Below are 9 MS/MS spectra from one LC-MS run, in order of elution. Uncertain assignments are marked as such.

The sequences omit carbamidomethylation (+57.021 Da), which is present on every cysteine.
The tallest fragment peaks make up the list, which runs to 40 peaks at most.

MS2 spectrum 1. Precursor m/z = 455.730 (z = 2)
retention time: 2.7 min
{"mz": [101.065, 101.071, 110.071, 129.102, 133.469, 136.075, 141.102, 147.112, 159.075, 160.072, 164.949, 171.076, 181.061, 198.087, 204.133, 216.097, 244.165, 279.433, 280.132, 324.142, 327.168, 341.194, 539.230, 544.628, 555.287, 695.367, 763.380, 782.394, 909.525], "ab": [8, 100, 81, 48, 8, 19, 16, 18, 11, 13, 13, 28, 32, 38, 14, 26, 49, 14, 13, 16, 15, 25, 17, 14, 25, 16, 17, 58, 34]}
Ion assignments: none made
Best hit: no confident match

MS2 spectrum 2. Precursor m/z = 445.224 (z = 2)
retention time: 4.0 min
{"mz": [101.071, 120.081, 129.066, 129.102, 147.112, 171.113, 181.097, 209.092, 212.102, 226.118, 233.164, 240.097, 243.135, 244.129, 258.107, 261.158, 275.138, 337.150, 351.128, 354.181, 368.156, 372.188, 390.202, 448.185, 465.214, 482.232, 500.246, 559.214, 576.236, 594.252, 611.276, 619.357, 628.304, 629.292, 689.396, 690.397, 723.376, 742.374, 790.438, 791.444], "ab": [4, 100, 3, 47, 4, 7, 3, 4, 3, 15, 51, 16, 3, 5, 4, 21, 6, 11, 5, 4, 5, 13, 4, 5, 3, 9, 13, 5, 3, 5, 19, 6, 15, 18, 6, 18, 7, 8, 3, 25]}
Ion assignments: 120.081 F immonium | 129.102 y1-H2O | 261.158 y2 | 611.276 b5-H2O | 629.292 b5 | 240.097 b2 | 372.188 y3-H2O | 500.246 b4 | 482.232 b4-H2O | 244.129 y2-NH3 | 101.071 Q immonium | 147.112 y1 | 390.202 y3 | 212.102 a2
Best hit: [Gln->pyro-Glu]-QQIFENK [40%]

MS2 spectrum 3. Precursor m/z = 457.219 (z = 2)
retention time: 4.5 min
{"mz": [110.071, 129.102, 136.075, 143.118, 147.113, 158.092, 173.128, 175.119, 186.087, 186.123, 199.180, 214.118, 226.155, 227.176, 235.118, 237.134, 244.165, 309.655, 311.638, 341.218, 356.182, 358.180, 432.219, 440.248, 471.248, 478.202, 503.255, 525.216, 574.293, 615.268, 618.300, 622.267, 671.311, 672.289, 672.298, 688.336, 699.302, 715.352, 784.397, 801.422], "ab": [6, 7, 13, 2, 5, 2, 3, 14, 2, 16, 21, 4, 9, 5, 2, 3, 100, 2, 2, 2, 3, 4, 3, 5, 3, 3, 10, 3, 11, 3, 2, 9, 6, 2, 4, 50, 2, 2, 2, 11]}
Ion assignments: none made
Best hit: no reliable match

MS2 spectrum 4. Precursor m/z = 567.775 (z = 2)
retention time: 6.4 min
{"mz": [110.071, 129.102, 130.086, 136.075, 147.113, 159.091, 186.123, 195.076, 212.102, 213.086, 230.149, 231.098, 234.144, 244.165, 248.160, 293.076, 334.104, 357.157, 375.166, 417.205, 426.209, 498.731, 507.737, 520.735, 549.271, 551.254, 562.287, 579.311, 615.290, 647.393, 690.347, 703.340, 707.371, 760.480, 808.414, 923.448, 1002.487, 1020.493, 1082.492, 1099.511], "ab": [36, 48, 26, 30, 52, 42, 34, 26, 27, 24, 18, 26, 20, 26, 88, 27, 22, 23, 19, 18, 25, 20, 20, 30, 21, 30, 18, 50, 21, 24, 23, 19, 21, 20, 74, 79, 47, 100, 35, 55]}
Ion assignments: 923.448 y8 | 808.414 y7 | 147.113 y1 | 129.102 y1-H2O | 136.075 Y immonium | 212.102 b3 | 130.086 y1-NH3 | 244.165 y2
Best hit: GPGDAKYDSPK [50%]

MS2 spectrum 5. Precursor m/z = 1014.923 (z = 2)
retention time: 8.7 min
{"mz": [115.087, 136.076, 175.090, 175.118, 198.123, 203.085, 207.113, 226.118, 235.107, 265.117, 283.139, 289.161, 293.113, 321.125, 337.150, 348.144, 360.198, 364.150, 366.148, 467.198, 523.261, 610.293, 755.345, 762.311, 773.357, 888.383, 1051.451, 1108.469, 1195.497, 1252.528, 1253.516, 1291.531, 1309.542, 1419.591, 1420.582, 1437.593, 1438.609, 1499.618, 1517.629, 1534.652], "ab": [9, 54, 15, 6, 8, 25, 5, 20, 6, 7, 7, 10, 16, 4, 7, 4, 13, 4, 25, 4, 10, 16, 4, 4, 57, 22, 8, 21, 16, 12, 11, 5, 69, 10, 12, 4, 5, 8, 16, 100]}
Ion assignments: none made
Best hit: no confident match

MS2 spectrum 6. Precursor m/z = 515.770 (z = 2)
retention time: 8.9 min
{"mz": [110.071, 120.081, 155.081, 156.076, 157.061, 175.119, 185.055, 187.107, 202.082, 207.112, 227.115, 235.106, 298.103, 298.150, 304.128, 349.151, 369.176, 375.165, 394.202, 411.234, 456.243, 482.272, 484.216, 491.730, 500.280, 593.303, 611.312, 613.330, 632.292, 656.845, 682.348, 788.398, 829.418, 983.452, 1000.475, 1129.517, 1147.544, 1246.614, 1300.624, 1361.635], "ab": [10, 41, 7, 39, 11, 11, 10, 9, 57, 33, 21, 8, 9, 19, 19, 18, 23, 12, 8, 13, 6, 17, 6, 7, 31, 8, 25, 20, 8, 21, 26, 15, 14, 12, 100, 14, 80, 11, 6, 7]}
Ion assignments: none made
Best hit: not identified

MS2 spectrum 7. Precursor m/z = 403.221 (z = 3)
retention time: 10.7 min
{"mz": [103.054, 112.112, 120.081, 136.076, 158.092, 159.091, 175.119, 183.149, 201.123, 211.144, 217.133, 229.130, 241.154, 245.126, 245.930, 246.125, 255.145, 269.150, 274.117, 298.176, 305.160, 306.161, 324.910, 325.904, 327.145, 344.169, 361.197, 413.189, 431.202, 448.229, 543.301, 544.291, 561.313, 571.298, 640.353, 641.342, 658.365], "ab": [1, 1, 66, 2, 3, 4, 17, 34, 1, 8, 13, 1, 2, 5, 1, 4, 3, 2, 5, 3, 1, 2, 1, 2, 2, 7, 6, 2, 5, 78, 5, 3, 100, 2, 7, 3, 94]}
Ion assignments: none made
Best hit: unidentified

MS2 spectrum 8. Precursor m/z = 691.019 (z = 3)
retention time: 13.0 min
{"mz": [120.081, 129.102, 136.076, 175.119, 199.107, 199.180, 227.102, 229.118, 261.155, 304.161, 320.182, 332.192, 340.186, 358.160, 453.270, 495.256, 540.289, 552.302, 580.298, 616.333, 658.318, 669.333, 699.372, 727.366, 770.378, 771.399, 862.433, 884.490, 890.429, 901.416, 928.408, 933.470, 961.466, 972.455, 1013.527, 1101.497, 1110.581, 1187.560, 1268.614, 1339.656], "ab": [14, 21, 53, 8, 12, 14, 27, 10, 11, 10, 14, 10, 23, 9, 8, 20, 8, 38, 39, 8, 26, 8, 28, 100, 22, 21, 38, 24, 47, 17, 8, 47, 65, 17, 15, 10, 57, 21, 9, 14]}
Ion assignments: none made
Best hit: unknown

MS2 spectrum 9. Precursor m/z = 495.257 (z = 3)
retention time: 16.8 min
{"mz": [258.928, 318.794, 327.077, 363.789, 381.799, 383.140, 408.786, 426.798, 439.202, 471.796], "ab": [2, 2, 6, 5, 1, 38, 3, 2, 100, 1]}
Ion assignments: none made
Best hit: unknown

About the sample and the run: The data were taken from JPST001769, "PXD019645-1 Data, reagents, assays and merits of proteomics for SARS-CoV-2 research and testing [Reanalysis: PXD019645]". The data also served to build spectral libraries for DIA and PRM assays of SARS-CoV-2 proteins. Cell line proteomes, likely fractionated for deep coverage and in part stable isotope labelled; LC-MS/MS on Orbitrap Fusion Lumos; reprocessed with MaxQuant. Digestion enzyme: trypsin. The instrument was Orbitrap Fusion Lumos.